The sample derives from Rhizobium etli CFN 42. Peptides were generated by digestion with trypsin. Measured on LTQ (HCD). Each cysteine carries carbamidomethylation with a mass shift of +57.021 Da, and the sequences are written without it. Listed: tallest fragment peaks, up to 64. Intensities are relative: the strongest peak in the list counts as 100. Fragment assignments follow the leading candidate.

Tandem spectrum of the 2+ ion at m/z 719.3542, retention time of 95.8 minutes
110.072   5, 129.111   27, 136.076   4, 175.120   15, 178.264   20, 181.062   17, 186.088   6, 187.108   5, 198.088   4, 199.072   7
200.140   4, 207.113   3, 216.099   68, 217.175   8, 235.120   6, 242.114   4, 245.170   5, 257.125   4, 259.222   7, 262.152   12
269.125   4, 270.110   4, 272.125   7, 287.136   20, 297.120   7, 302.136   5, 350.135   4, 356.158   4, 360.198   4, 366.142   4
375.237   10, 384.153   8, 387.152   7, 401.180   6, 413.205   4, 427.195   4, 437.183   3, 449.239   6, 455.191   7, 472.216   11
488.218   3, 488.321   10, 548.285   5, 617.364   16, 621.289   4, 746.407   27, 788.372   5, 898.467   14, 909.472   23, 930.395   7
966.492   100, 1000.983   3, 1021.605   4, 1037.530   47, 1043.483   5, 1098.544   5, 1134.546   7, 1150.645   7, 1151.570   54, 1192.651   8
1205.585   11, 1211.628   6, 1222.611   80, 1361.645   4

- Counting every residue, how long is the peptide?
  13 amino acid residues.

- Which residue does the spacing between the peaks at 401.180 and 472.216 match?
  The separation is 71.036, consistent with alanine (A) at residue mass 71.037.

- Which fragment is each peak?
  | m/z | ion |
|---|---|
| 175.120 | y1+ |
| 262.152 | y2+ |
| 375.237 | y3+ |
| 488.321 | y4+ |
| 617.364 | y5+ |
| 746.407 | y6+ |
| 909.472 | y7+ |
| 966.492 | y8+ |
| 1037.530 | y9+ |
| 1151.570 | y10+ |
| 1222.611 | y11+ |
| 216.099 | b2+ |
| 287.136 | b3+ |
| 401.180 | b4+ |
| 472.216 | b5+ |
| 1134.546 | y10-NH3+ |
| 1205.585 | y11-NH3+ |
| 198.088 | b2-H2O+ |
| 199.072 | b2-NH3+ |
| 269.125 | b3-H2O+ |
| 270.110 | b3-NH3+ |
| 384.153 | b4-NH3+ |
| 455.191 | b5-NH3+ |
| 186.088 | int AN |
| 257.125 | int ANA |
| 350.135 | int GYE |
| 136.076 | imm(Y) |

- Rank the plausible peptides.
  SQANAGYEELLSR (prob. 0.99)

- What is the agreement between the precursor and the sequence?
  Since the calculated m/z is 719.3521, the error works out to +3.0 ppm.

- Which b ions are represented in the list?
  b2, b3, b4 and b5.

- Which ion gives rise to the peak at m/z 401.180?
  The ion at m/z 401.180 is b4+, corresponding to the first 4 residues (SQAN), charge 1+.

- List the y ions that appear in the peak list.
  y1, y2, y3, y4, y5, y6, y7, y8, y9, y10 and y11.